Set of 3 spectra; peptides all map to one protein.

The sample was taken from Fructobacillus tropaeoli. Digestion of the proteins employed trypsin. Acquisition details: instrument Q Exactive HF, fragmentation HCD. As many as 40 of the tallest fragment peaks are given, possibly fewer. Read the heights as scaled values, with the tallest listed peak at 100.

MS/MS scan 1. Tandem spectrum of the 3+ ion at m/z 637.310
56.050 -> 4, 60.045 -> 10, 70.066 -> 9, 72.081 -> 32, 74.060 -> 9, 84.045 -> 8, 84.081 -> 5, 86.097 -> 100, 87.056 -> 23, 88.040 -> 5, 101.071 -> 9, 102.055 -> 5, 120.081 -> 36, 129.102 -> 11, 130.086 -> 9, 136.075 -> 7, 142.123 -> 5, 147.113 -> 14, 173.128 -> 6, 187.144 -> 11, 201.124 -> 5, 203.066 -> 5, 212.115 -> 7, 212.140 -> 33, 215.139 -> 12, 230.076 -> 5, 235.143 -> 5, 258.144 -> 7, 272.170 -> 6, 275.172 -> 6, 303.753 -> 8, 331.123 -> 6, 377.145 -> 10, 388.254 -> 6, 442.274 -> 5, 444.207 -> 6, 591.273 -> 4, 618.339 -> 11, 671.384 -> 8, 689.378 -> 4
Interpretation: LTNDFLSDSNNATEIQK [confident, 99%]
Interpreted peaks:
56.050 -> 4 "?", 60.045 -> 10 "S immonium", 70.066 -> 9 "?", 72.081 -> 32 "?", 74.060 -> 9 "y1 2+", 84.045 -> 8 "E-H2O immonium", 84.081 -> 5 "K-NH3 immonium", 86.097 -> 100 "L/I immonium", 87.056 -> 23 "N immonium", 88.040 -> 5 "D immonium", 101.071 -> 9 "Q immonium", 102.055 -> 5 "E immonium", 120.081 -> 36 "F immonium", 129.102 -> 11 "y1-H2O", 130.086 -> 9 "y1-NH3", 136.075 -> 7 "?", 142.123 -> 5 "?", 147.113 -> 14 "y1", 173.128 -> 6 "internal-LS-CO", 187.144 -> 11 "a2", 201.124 -> 5 "internal-LS", 203.066 -> 5 "internal-SD", 212.115 -> 7 "?", 212.140 -> 33 "?", 215.139 -> 12 "b2", 230.076 -> 5 "internal-ND", 235.143 -> 5 "?", 258.144 -> 7 "y2-NH3", 272.170 -> 6 "?", 275.172 -> 6 "y2", 303.753 -> 8 "?", 331.123 -> 6 "internal-TND", 377.145 -> 10 "internal-NDF", 388.254 -> 6 "y3", 442.274 -> 5 "?", 444.207 -> 6 "b4", 591.273 -> 4 "b5", 618.339 -> 11 "y5", 671.384 -> 8 "y6-H2O", 689.378 -> 4 "y6"

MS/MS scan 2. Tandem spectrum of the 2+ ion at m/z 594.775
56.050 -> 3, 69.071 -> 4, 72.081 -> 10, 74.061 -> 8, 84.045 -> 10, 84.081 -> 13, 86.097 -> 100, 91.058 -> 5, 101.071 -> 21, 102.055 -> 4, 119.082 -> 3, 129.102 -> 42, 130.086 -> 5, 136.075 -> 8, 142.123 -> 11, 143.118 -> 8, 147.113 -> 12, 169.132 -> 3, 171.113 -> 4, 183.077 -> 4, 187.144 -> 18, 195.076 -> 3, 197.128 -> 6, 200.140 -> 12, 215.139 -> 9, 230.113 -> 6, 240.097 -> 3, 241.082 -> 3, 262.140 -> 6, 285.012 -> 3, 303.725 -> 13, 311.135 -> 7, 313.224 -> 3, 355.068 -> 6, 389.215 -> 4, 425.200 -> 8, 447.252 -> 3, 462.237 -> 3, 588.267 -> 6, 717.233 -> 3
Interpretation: ITQEEYYDK [confident, 99%]
Interpreted peaks:
56.050 -> 3 "?", 69.071 -> 4 "?", 72.081 -> 10 "?", 74.061 -> 8 "T immonium", 84.045 -> 10 "E-H2O immonium", 84.081 -> 13 "K-NH3 immonium", 86.097 -> 100 "L/I immonium", 91.058 -> 5 "?", 101.071 -> 21 "Q immonium", 102.055 -> 4 "E immonium", 119.082 -> 3 "?", 129.102 -> 42 "y1-H2O", 130.086 -> 5 "y1-NH3", 136.075 -> 8 "Y immonium", 142.123 -> 11 "?", 143.118 -> 8 "?", 147.113 -> 12 "y1", 169.132 -> 3 "?", 171.113 -> 4 "?", 183.077 -> 4 "?", 187.144 -> 18 "a2", 195.076 -> 3 "?", 197.128 -> 6 "b2-H2O", 200.140 -> 12 "?", 215.139 -> 9 "b2", 230.113 -> 6 "internal-TQ", 240.097 -> 3 "?", 241.082 -> 3 "?", 262.140 -> 6 "y2", 285.012 -> 3 "?", 303.725 -> 13 "?", 311.135 -> 7 "?", 313.224 -> 3 "?", 355.068 -> 6 "?", 389.215 -> 4 "?", 425.200 -> 8 "y3", 447.252 -> 3 "?", 462.237 -> 3 "?", 588.267 -> 6 "y4", 717.233 -> 3 "?"

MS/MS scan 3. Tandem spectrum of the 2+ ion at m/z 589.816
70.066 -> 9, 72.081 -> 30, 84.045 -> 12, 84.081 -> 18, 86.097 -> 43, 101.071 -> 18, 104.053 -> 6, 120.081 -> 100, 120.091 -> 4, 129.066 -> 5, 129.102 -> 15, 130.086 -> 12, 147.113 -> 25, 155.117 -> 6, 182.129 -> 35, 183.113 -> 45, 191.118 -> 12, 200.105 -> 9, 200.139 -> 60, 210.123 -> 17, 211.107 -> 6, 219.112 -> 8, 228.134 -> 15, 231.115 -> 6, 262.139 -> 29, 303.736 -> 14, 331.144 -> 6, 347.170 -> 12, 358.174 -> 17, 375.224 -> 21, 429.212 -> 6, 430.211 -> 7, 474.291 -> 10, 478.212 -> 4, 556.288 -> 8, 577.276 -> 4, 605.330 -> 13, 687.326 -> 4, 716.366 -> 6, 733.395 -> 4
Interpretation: QVFAQMVIDK [confident, 99%]
Interpreted peaks:
70.066 -> 9 "?", 72.081 -> 30 "V immonium", 84.045 -> 12 "Q-NH3 immonium", 84.081 -> 18 "K-NH3 immonium", 86.097 -> 43 "L/I immonium", 101.071 -> 18 "a1", 104.053 -> 6 "M immonium", 120.081 -> 100 "F immonium", 120.091 -> 4 "?", 129.066 -> 5 "?", 129.102 -> 15 "y1-H2O", 130.086 -> 12 "y1-NH3", 147.113 -> 25 "y1", 155.117 -> 6 "?", 182.129 -> 35 "?", 183.113 -> 45 "?", 191.118 -> 12 "internal-FA-CO", 200.105 -> 9 "?", 200.139 -> 60 "a2", 210.123 -> 17 "b2-H2O", 211.107 -> 6 "b2-NH3", 219.112 -> 8 "internal-FA", 228.134 -> 15 "b2", 231.115 -> 6 "internal-MV", 262.139 -> 29 "y2", 303.736 -> 14 "?", 331.144 -> 6 "internal-AQM", 347.170 -> 12 "internal-FAQ", 358.174 -> 17 "b3-NH3", 375.224 -> 21 "y3", 429.212 -> 6 "b4-NH3", 430.211 -> 7 "internal-AQMV", 474.291 -> 10 "y4", 478.212 -> 4 "internal-FAQM", 556.288 -> 8 "b5-H2O", 577.276 -> 4 "?", 605.330 -> 13 "y5", 687.326 -> 4 "b6-H2O", 716.366 -> 6 "y6-NH3", 733.395 -> 4 "y6"

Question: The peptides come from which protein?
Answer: Foldase protein PrsA (prsA, A0ABM9MS24).

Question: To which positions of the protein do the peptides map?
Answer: ITQEEYYDK (37-45), QVFAQMVIDK (54-63), LTNDFLSDSNNATEIQK (253-269).

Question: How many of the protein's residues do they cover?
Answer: Covered residues: 36/299 (12%).